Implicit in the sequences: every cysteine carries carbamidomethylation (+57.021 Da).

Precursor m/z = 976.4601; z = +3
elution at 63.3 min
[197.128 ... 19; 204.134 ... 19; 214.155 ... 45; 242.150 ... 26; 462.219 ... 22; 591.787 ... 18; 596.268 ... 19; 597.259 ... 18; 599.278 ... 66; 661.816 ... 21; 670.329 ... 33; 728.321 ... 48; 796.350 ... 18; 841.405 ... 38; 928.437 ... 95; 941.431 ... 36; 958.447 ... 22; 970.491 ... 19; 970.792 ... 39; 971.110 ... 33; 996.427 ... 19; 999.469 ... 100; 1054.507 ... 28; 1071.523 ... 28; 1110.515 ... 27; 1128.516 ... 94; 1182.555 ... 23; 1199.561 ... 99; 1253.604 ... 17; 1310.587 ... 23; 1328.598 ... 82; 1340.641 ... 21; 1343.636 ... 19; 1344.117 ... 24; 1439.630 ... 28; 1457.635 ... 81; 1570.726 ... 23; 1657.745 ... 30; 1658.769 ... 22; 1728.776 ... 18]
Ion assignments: y2 at 204.134, y4 at 462.219, y5 at 599.278, y6 at 728.321, y7 at 841.405, y8 at 928.437, y9 at 999.469, y10 at 1128.516, y11 at 1199.561, y12 at 1328.598, y13 at 1457.635, y14 at 1570.726, y15 at 1657.745, y16 at 1728.776, y24^2 at 1343.636, b2 at 242.150, b8 at 958.447, b9 at 1071.523, y10-18 at 1110.515, y12-18 at 1310.587, y13-18 at 1439.630, b5-18 at 596.268, b5-17 at 597.259, b8-17 at 941.431, b9-17 at 1054.507, b10-17 at 1182.555, b10-17^2 at 591.787, b11-17 at 1253.604, b12-17 at 1340.641, b12-18^2 at 670.329, a2 at 214.155, p-17^3 at 970.792
Proposed peptide: QIDQEKSELQASLEEAEASLEHEEGK
Estimated probability: 99%
Next best: n/a
Modifications: none
Molecular formula: C121H195N33O51
Precursor error: -3.2 ppm
Matched intensity: 88%
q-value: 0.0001
Protein: Myosin-4 (Myh4, Q5SX39)
Neutral mass: 2926.358 Da
Order not shown by the fragments: Q1-I2, D3-E8, G25-K26

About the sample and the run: The sample analysed here came from Mus musculus. Sample conditions: material: tibialis anterior muscle (pooled); extract: diGly (K-ε-GG) ubiquitin remnant peptide enrichment. Digested with trypsin. MS2 spectra: HCD, acquired on Orbitrap Fusion Lumos.